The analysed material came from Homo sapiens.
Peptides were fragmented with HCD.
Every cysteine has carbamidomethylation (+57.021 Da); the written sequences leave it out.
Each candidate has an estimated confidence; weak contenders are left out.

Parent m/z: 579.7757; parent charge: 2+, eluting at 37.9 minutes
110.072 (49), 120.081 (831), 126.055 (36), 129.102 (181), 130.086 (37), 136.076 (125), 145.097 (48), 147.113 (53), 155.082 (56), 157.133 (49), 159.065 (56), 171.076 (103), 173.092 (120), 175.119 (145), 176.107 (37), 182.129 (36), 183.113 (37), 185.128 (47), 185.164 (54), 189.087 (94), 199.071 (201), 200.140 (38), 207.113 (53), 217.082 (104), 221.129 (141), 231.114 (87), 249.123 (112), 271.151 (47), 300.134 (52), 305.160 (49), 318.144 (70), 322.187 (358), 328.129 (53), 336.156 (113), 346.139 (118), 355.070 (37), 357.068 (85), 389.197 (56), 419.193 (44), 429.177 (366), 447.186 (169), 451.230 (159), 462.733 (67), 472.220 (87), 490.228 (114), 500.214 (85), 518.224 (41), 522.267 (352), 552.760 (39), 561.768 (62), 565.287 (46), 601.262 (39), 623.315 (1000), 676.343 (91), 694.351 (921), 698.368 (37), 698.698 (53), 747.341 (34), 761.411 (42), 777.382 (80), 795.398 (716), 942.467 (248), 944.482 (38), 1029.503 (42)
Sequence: ESFTATAEFR [secure, 99%]
PTMs: none | Monoisotopic mass: 1157.5353 Da | Error: +1.3 ppm | Bond coverage: 9 of 9 | Protein: Ras-related protein Ral-B (RALB, P11234) | Taxon: Homo sapiens | Neutral mass: 1157.537 Da | Residues the ladder does not order: none
Peak identities: 120.081 imm F, 145.097 internal TA-CO, 155.082 internal TA-H2O, 173.092 internal TA, 175.119 y1, 189.087 a2, 199.071 b2-H2O, 217.082 b2, 221.129 internal FT-CO, 231.114 internal FT-H2O, 249.123 internal FT, 305.160 y2-NH3, 322.187 y2, 336.156 a3, 346.139 b3-H2O, 389.197 y7-H2O^2+, 447.186 b4-H2O, 451.230 y3, 462.733 y8-H2O^2+, 518.224 b5-H2O, 522.267 y4, 623.315 y5, 676.343 y6-H2O, 694.351 y6, 777.382 y7-H2O, 795.398 y7, 942.467 y8, 1029.503 y9